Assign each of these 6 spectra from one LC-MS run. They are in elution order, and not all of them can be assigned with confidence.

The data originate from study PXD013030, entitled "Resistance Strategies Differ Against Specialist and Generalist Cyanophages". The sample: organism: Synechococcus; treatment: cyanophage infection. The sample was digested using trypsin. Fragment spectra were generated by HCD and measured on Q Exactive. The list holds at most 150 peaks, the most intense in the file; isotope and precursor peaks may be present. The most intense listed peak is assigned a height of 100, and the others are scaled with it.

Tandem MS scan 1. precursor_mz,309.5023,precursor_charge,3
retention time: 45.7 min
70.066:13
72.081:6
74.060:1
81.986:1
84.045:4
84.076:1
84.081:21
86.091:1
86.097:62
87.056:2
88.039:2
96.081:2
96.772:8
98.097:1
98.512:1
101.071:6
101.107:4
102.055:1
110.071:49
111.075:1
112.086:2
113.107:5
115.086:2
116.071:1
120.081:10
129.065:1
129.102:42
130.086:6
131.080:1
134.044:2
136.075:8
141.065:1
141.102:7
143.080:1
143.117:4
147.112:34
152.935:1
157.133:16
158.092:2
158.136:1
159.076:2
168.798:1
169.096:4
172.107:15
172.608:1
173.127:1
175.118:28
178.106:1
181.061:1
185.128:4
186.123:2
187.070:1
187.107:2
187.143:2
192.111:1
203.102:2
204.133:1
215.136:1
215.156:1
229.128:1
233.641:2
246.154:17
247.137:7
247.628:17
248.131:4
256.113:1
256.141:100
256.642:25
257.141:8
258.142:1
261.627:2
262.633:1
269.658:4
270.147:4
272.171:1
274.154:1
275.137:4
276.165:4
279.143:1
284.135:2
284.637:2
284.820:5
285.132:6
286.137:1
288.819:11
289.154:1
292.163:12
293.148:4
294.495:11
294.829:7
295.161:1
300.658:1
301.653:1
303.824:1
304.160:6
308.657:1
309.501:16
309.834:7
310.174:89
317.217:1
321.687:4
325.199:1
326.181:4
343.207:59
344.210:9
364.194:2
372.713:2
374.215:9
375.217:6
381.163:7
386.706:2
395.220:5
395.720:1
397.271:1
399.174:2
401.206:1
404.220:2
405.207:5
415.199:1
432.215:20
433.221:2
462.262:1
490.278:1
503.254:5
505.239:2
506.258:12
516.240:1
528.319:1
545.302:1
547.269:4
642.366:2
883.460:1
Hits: {"HFNK[Carbamidomethyl]PAR": "probable"}
Neutral mass: 925.485 Da | Order taken from the database: none
Assigned peaks:
m/z 70.07: imm(P)
m/z 87.06: imm(N)
m/z 110.07: imm(H)
m/z 111.08: imm(H) iso1
m/z 112.09: imm(R-NH3)
m/z 120.08: imm(F)
m/z 158.09: y1-NH3
m/z 172.11: y3(2+)
m/z 172.61: y3(2+) iso1
m/z 175.12: y1
m/z 229.13: y2-NH3
m/z 246.15: y2
m/z 257.14: a2
m/z 258.14: a2 iso1
m/z 284.14: b4-NH3(2+)
m/z 285.13: b2
m/z 286.14: b2 iso1
m/z 303.82: precursor-NH3(3+)
m/z 309.50: precursor(3+)
m/z 309.83: precursor(3+) iso1
m/z 321.69: y5(2+)
m/z 325.20: y3-H2O
m/z 326.18: y3-NH3
m/z 343.21: y3
m/z 344.21: y3 iso1
m/z 381.16: b3-H2O
m/z 386.71: y6-NH3(2+)
m/z 395.22: y6(2+)
m/z 395.72: y6(2+) iso1
m/z 399.17: b3
m/z 528.32: y4
m/z 642.37: y5

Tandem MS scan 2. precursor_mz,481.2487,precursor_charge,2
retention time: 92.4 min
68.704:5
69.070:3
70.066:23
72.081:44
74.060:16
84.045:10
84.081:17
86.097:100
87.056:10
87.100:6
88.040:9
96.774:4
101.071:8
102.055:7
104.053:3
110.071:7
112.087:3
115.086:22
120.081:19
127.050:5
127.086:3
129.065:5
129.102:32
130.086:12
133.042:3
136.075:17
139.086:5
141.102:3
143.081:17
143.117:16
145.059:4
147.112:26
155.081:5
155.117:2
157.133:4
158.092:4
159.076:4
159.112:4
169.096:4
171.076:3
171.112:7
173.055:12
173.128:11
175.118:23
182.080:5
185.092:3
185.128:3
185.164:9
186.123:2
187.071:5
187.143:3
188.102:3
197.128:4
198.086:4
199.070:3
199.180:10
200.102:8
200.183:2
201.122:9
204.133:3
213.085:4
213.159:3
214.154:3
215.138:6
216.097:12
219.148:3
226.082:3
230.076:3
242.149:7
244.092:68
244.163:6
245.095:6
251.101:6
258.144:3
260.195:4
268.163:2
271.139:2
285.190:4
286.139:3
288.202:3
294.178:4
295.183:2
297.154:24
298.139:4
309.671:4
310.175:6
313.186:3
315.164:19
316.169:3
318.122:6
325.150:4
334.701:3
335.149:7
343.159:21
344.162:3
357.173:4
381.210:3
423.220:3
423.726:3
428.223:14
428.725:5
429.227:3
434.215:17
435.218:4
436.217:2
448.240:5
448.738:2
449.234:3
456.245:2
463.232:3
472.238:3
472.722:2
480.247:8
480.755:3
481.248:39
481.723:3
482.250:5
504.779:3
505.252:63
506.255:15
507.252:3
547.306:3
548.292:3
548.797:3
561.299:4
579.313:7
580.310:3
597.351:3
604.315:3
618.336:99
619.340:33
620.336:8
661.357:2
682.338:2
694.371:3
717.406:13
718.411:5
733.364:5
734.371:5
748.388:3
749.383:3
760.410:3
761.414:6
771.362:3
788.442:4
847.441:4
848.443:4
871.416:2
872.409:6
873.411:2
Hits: {"GDAVIAVC[Carbamidomethyl]R picked at isotope +1": "confident"}
Neutral mass: 960.483 Da (M+1 peak) | Order taken from the database: G1-D2
Assigned peaks:
m/z 72.08: imm(V)
m/z 86.10: imm(L/I)
m/z 87.10: imm(L/I) iso1
m/z 88.04: imm(D)
m/z 112.09: imm(R-NH3)
m/z 133.04: imm(C(cam))
m/z 143.12: internal-AV-CO
m/z 145.06: a2
m/z 157.13: internal-IA-CO
m/z 158.09: y1-NH3
m/z 159.08: internal-DA-CO
m/z 171.11: internal-AV
m/z 173.06: b2
m/z 175.12: y1
m/z 185.13: internal-IA
m/z 185.16: internal-VI-CO
m/z 187.07: internal-DA
m/z 213.16: internal-VI
m/z 216.10: a3
m/z 226.08: b3-H2O
m/z 244.09: b3
m/z 245.10: b3 iso1
m/z 286.14: internal-DAV
m/z 309.67: y5(2+)
m/z 310.18: y5(2+) iso1
m/z 315.16: a4
m/z 316.17: a4 iso1
m/z 318.12: y2-NH3
m/z 325.15: b4-H2O
m/z 335.15: y2
m/z 343.16: b4
m/z 344.16: b4 iso1
m/z 434.22: y3
m/z 435.22: y3 iso1
m/z 456.25: b5
m/z 472.24: precursor-NH3(2+)
m/z 505.25: y4
m/z 506.26: y4 iso1
m/z 618.34: y5
m/z 619.34: y5 iso1
m/z 717.41: y6
m/z 718.41: y6 iso1
m/z 788.44: y7

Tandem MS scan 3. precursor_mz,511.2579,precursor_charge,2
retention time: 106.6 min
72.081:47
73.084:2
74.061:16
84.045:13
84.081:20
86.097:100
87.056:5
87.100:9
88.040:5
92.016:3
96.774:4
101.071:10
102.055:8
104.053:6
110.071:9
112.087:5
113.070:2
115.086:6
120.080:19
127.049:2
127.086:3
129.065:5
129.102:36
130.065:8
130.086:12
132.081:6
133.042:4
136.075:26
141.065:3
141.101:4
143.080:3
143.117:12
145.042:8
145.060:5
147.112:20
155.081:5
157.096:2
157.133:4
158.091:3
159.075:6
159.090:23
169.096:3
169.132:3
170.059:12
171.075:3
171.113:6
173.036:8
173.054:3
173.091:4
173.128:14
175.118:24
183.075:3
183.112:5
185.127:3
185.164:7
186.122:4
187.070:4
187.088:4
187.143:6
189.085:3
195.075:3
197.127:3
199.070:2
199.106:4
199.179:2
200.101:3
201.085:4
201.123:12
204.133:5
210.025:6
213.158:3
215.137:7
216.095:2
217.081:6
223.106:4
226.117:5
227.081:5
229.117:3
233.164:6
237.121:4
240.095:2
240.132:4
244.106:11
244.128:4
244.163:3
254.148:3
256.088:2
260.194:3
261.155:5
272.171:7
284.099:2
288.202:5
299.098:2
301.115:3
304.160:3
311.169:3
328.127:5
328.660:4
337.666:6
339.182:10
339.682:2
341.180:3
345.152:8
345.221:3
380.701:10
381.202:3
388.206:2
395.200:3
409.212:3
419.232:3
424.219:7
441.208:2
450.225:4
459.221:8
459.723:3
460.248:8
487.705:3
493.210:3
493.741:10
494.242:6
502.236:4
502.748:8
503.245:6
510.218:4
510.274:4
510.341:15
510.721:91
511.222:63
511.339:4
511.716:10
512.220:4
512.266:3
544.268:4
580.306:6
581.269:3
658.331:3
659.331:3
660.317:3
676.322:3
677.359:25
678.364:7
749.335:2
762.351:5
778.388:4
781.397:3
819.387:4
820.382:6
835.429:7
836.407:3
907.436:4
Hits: {"WGTPGVYNK": "confident"}
Neutral mass: 1020.501 Da | Cleavage: one end was not made by the enzyme | Order taken from the database: G5-V6
Assigned peaks:
m/z 72.08: imm(V)
m/z 73.08: imm(V) iso1
m/z 74.06: imm(T)
m/z 84.08: imm(K-NH3)
m/z 87.06: imm(N)
m/z 129.10: y1-H2O
m/z 130.09: y1-NH3
m/z 136.08: imm(Y)
m/z 147.11: y1
m/z 159.09: imm(W)
m/z 244.11: b2
m/z 244.13: y2-NH3
m/z 254.15: internal-PGV
m/z 261.16: y2
m/z 339.18: y6(2+)
m/z 339.68: y6(2+) iso1
m/z 345.15: b3
m/z 380.70: y7-H2O(2+)
m/z 381.20: y7-H2O(2+) iso1
m/z 409.21: y8-H2O(2+)
m/z 424.22: y3
m/z 502.75: precursor-NH3(2+)
m/z 503.25: precursor-NH3(2+) iso1
m/z 580.31: y5
m/z 677.36: y6
m/z 678.36: y6 iso1
m/z 835.43: y8

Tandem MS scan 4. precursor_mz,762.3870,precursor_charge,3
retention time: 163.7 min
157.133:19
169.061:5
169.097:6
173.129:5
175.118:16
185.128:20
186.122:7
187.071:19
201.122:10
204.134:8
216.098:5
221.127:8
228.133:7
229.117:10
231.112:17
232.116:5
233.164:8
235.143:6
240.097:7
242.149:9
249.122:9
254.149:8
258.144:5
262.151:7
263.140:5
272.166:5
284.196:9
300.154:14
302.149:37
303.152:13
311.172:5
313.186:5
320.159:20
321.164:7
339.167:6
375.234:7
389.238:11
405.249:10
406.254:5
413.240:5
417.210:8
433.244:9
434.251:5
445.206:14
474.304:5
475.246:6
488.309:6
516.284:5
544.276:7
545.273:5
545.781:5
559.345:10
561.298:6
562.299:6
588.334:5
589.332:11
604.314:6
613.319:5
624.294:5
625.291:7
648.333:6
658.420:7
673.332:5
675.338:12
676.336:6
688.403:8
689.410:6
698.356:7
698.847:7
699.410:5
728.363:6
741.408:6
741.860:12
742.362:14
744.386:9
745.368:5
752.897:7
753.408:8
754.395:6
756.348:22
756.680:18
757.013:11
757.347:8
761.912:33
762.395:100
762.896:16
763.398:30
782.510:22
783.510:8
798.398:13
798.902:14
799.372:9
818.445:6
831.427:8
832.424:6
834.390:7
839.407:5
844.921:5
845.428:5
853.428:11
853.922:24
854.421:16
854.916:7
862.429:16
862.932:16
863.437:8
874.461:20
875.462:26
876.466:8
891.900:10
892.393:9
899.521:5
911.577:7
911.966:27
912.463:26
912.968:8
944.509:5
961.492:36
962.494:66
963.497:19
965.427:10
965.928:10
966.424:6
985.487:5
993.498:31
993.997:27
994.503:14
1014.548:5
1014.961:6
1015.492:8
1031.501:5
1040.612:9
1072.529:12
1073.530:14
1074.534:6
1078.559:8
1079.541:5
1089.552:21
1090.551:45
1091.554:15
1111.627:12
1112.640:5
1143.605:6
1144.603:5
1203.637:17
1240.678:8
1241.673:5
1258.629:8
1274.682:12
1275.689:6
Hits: {"EGIYVQLSHN[Deamidated]GDGQQVAVLEK": "confident"}
Neutral mass: 2284.139 Da | Order taken from the database: G11-Q15, L19-K21
Assigned peaks:
m/z 169.06: b2-H2O
m/z 187.07: b2
m/z 258.14: y2-H2O
m/z 284.20: internal-AVL
m/z 300.15: b3
m/z 389.24: y3
m/z 413.24: internal-AVLE
m/z 433.24: internal-GIYV
m/z 434.25: internal-GIYV iso1
m/z 445.21: b4-H2O
m/z 488.31: y4
m/z 544.28: b5-H2O
m/z 559.35: y5
m/z 658.42: y6
m/z 698.36: y13(2+)
m/z 741.86: y14(2+)
m/z 742.36: y14(2+) iso1
m/z 798.40: y15(2+)
m/z 798.90: y15(2+) iso1
m/z 853.43: y16-H2O(2+)
m/z 853.92: y16-NH3(2+)
m/z 854.42: y16-NH3(2+) iso1
m/z 854.92: y16-NH3(2+) iso2
m/z 862.43: y16(2+)
m/z 862.93: y16(2+) iso1
m/z 863.44: y16(2+) iso2
m/z 911.97: y17(2+)
m/z 912.46: y17(2+) iso1
m/z 912.97: y17(2+) iso2
m/z 993.50: y18(2+)
m/z 994.00: y18(2+) iso1
m/z 994.50: y18(2+) iso2
m/z 1078.56: y20(2+)
m/z 1143.61: y11
m/z 1144.60: y11 iso1
m/z 1258.63: y12

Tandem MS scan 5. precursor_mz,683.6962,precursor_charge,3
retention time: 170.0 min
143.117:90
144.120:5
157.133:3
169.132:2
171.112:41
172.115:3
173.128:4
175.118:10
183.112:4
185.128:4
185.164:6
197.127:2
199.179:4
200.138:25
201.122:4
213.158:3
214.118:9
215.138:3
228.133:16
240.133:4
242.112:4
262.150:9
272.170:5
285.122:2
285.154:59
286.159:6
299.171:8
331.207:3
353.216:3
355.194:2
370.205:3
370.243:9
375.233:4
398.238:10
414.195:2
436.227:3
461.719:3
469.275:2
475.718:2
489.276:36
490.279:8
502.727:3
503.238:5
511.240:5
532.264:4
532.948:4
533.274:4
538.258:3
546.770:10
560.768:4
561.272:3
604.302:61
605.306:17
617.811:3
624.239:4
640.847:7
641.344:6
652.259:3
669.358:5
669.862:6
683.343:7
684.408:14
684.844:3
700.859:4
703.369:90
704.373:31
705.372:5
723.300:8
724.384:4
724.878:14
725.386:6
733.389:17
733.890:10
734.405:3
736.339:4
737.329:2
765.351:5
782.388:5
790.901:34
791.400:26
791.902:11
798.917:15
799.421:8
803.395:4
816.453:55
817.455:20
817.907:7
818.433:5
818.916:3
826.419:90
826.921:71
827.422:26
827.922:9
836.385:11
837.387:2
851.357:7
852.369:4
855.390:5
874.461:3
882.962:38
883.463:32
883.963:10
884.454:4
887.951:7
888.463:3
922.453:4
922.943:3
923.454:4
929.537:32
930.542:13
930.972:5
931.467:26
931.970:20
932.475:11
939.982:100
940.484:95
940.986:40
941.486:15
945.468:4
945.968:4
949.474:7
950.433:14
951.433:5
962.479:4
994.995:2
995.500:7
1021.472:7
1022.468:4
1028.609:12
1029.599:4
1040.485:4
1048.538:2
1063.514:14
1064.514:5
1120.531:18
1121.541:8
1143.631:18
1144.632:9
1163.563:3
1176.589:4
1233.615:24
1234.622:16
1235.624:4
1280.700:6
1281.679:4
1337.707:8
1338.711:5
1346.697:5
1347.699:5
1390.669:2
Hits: {"AVNLADQGHDVLIVDNLSR": "confident"}
Neutral mass: 2048.067 Da | Cleavage: one end was not made by the enzyme | Order taken from the database: A1-V2
Assigned peaks:
m/z 143.12: a2
m/z 144.12: a2 iso1
m/z 157.13: internal-LA-CO
m/z 171.11: b2
m/z 172.12: b2 iso1
m/z 173.13: internal-LS-CO
m/z 175.12: y1
m/z 183.11: internal-LS-H2O
m/z 185.13: internal-LA
m/z 185.16: internal-VL-CO
m/z 200.14: internal-NL-CO
m/z 201.12: internal-LS
m/z 213.16: internal-VL
m/z 214.12: internal-VN
m/z 228.13: internal-NL
m/z 262.15: y2
m/z 285.15: b3
m/z 286.16: b3 iso1
m/z 299.17: internal-NLA
m/z 370.24: a4
m/z 375.23: y3
m/z 398.24: b4
m/z 414.20: internal-NLAD
m/z 469.28: b5
m/z 489.28: y4
m/z 490.28: y4 iso1
m/z 502.73: b10-NH3(2+)
m/z 511.24: b10(2+)
m/z 560.77: b11(2+)
m/z 561.27: b11(2+) iso1
m/z 604.30: y5
m/z 605.31: y5 iso1
m/z 640.85: y11(2+)
m/z 641.34: y11(2+) iso1
m/z 669.36: y12(2+)
m/z 669.86: y12(2+) iso1
m/z 703.37: y6
m/z 704.37: y6 iso1
m/z 705.37: y6 iso2
m/z 724.38: y13-H2O(2+)
m/z 724.88: y13-NH3(2+)
m/z 733.39: y13(2+)
m/z 733.89: y13(2+) iso1
m/z 782.39: y14-NH3(2+)
m/z 790.90: y14(2+)
m/z 791.40: y14(2+) iso1
m/z 791.90: y14(2+) iso2
m/z 816.45: y7
m/z 817.46: y7 iso1
m/z 817.91: y15-NH3(2+)
m/z 826.42: y15(2+)
m/z 826.92: y15(2+) iso1
m/z 827.42: y15(2+) iso2
m/z 827.92: y15(2+) iso3
m/z 882.96: y16(2+)
m/z 883.46: y16(2+) iso1
m/z 883.96: y16(2+) iso2
m/z 929.54: y8
m/z 930.54: y8 iso1
m/z 930.97: y17-H2O(2+)
m/z 931.47: y17-NH3(2+)
m/z 931.97: y17-NH3(2+) iso1
m/z 932.48: y17-NH3(2+) iso2
m/z 939.98: y17(2+)
m/z 940.48: y17(2+) iso1
m/z 940.99: y17(2+) iso2
m/z 941.49: y17(2+) iso3
m/z 1021.47: b10
m/z 1022.47: b10 iso1
m/z 1028.61: y9
m/z 1120.53: b11
m/z 1121.54: b11 iso1
m/z 1143.63: y10
m/z 1144.63: y10 iso1
m/z 1233.62: b12
m/z 1234.62: b12 iso1
m/z 1235.62: b12 iso2
m/z 1280.70: y11
m/z 1337.71: y12
m/z 1338.71: y12 iso1
m/z 1346.70: b13
m/z 1347.70: b13 iso1

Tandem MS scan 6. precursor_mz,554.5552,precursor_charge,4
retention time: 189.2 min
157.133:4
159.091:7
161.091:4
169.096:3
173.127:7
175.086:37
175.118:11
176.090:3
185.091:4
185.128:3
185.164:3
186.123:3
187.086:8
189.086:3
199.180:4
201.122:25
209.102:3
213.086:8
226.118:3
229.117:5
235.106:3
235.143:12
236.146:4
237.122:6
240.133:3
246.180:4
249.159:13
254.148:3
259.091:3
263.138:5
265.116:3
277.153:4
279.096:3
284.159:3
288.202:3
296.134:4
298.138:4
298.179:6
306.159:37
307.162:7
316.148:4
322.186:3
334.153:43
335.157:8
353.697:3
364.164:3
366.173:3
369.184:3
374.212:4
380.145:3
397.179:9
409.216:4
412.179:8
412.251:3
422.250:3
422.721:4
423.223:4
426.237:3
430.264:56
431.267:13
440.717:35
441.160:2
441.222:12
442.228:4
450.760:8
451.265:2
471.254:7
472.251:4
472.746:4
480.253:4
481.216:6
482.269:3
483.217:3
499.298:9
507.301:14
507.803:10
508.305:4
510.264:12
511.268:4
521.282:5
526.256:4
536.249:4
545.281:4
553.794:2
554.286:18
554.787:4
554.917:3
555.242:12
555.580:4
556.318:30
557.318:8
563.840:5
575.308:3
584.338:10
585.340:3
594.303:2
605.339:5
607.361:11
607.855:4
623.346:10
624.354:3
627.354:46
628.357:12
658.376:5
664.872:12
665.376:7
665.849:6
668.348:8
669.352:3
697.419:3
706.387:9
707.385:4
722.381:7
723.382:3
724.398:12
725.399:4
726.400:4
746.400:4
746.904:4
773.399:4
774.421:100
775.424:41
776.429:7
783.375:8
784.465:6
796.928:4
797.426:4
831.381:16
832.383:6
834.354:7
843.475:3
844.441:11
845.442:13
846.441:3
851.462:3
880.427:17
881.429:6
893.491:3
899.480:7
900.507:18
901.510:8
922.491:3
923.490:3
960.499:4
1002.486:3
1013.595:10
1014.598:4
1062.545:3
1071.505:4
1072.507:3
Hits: {"TSAHLLTYDSILGK[Carbamidomethyl]LDPSVK": "likely"}
Neutral mass: 2214.192 Da
Assigned peaks:
m/z 161.09: a2
m/z 189.09: b2
m/z 246.18: y2
m/z 284.16: internal-PSV
m/z 296.13: internal-SAH
m/z 298.14: internal-DSI-H2O
m/z 316.15: internal-DSI
m/z 322.19: internal-AHL
m/z 353.70: b7-H2O(2+)
m/z 369.18: a4
m/z 380.15: internal-TYD
m/z 397.18: b4
m/z 409.22: internal-SAHL
m/z 412.25: y4-H2O
m/z 422.25: y7(2+)
m/z 430.26: y4
m/z 431.27: y4 iso1
m/z 450.76: y8(2+)
m/z 451.27: y8(2+) iso1
m/z 471.25: internal-GK[Carbamidomethyl]LD
m/z 482.27: a5
m/z 507.30: y9(2+)
m/z 507.80: y9(2+) iso1
m/z 508.31: y9(2+) iso2
m/z 510.26: b5
m/z 511.27: b5 iso1
m/z 563.84: y10(2+)
m/z 605.34: b6-H2O
m/z 607.36: y11(2+)
m/z 623.35: b6
m/z 624.35: b6 iso1
m/z 658.38: y6
m/z 664.87: y12(2+)
m/z 665.38: y12(2+) iso1
m/z 706.39: b7-H2O
m/z 707.39: b7-H2O iso1
m/z 724.40: b7
m/z 725.40: b7 iso1
m/z 746.40: y13(2+)
m/z 746.90: y13(2+) iso1
m/z 796.93: y14(2+)
m/z 797.43: y14(2+) iso1
m/z 900.51: y8
m/z 901.51: y8 iso1
m/z 1002.49: b9
m/z 1013.60: y9
m/z 1014.60: y9 iso1
m/z 1071.51: b10-H2O
m/z 1072.51: b10-H2O iso1